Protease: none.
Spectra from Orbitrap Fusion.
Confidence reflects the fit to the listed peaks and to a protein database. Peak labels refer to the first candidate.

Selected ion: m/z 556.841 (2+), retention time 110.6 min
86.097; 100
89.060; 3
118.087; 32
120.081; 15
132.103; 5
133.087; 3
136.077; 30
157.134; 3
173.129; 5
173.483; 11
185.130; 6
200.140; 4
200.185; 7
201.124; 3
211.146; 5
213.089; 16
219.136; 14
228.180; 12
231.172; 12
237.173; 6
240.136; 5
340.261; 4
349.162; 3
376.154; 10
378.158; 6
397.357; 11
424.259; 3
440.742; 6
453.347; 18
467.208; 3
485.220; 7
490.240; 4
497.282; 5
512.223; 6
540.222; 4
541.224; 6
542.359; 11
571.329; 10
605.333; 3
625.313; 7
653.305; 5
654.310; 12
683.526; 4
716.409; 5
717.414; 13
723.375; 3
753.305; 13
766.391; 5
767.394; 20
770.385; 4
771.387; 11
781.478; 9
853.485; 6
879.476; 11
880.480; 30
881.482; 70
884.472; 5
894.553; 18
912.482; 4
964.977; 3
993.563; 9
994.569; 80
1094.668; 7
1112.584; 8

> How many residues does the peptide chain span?
11 amino acid residues.

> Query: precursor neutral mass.
The neutral mass is 1111.667 Da, from (m/z − 1.00728) × 2.

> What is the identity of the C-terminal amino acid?
Valine, V.

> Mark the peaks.
86.097 L/I immonium; 118.087 y1; 120.081 F immonium; 157.134 a2; 185.130 b2; 201.124 y2-H2O; 219.136 y2; 240.136 int(PAA); 542.359 y5; 571.329 b6; 894.553 b9

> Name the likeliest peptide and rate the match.
1) IAFPAAPLLTV: 0.99

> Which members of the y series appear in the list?
y1, y2 and y5.

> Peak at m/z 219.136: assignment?
m/z 219.136: y2, the last 2 residues (TV), charge 1+.

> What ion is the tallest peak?
For m/z 86.097, the assignment is L/I immonium: the immonium ion of leucine or isoleucine.